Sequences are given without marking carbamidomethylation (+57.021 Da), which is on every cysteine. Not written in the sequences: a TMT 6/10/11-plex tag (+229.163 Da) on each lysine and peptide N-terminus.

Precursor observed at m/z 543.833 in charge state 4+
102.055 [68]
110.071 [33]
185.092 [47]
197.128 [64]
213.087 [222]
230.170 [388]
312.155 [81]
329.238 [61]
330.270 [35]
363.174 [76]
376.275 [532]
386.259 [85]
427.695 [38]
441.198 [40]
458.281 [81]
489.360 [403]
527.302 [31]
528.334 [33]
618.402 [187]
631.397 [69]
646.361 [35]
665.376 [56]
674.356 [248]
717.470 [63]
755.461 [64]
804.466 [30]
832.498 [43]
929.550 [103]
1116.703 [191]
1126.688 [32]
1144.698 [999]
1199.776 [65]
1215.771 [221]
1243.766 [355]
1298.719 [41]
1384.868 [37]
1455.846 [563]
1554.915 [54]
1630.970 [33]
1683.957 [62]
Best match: VESEIKVPDVELK
Chance of being right: 99%
Modified residues: only the fixed ones | Elemental formula: C90[13C]12H173N18[15N]3O29 | Explained intensity: 88% | Bonds covered: 10 of 12 | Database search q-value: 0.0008 | Source protein: Neuroblast differentiation-associated protein AHNAK (AHNAK, Q09666) | Neutral mass: 2171.303 Da
Labelled peaks: [(102.06, "imm(E)"), (185.09, "internal-PD-CO"), (197.13, "internal-VP"), (213.09, "internal-PD"), (230.17, "cleaved tag"), (312.16, "internal-VPD"), (329.24, "b(1)"), (376.28, "y(1)"), (441.20, "internal-PDVE"), (458.28, "b(2)"), (489.36, "y(2)"), (527.30, "b(3)-H2O"), (618.40, "y(3)"), (646.36, "a(4)"), (674.36, "b(4)"), (717.47, "y(4)"), (832.50, "y(5)"), (929.55, "y(6)"), (1116.70, "a(6)"), (1126.69, "b(6)-H2O"), (1144.70, "b(6)"), (1215.77, "a(7)"), (1243.77, "b(7)"), (1455.85, "b(9)"), (1554.92, "b(10)"), (1683.96, "b(11)")]

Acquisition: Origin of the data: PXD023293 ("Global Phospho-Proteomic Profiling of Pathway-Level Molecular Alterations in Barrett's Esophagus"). The sample under study is from Homo sapiens. Recorded for this sample: material: esophageal biopsy; multiplexed: Barrett's esophagus, paired adjacent normal and non-Barrett's control biopsies. enzyme=trypsin. The instrument was Q Exactive HF-X. Peaks come from MaxQuant's processed lists, in which most multiply charged fragments are given as 1+.